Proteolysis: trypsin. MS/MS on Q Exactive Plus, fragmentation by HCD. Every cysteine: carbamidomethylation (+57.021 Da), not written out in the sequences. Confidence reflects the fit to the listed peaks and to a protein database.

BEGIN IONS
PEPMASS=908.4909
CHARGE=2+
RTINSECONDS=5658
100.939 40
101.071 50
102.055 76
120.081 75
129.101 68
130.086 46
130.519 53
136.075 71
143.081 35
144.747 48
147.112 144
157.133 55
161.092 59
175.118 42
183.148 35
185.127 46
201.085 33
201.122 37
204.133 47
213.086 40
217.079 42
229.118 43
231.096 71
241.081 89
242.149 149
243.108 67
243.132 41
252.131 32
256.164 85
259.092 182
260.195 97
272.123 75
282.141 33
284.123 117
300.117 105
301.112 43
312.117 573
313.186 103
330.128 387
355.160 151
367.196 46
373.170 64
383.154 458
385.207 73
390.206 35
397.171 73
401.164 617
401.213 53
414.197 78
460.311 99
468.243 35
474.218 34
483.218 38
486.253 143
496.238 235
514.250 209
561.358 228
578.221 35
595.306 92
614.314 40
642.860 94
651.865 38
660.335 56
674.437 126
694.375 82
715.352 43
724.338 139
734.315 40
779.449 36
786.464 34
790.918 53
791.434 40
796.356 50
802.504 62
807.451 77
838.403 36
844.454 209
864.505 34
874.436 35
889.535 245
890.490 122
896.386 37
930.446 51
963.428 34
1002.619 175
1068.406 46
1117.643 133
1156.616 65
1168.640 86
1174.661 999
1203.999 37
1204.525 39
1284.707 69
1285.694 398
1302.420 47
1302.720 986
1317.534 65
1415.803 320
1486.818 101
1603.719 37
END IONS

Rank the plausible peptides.
EEAAIQGDLSQITSLLK, probability 0.99

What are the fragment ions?
- y1, 147.11
- y2, 260.20
- y4, 460.31
- y5, 561.36
- y6, 674.44
- y7, 802.50
- y8, 889.54
- y9, 1002.62
- y10, 1117.64
- y11, 1174.66
- y12, 1302.72
- y12^2, 651.87
- y13, 1415.80
- y15^2, 779.45
- b2, 259.09
- b3, 330.13
- b4, 401.16
- b5, 514.25
- y1-18, 129.10
- y1-17, 130.09
- y12-18, 1284.71
- y12-17, 1285.69
- y12-18^2, 642.86
- b2-18, 241.08
- b3-18, 312.12
- b4-18, 383.15
- b5-18, 496.24
- a1, 102.06
- a2, 231.10
- a4, 373.17
- a5, 486.25
- internal AA, 143.08
- internal AI-28, 157.13
- internal AI, 185.13
- internal EA, 201.09
- internal LS, 201.12
- internal DL, 229.12
- internal IQ, 242.15
- internal AAI, 256.16
- internal EAA, 272.12
- internal QGD, 301.11
- internal AIQ, 313.19
- internal EAAI, 385.21
- internal IQGD, 414.20
- immonium Q, 101.07

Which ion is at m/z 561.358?
m/z 561.358 is due to y5, that is, the last 5 residues (TSLLK), charge 1+.

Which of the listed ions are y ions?
y1, y2, y4, y5, y6, y7, y8, y9, y10, y11, y12, y13 and y15.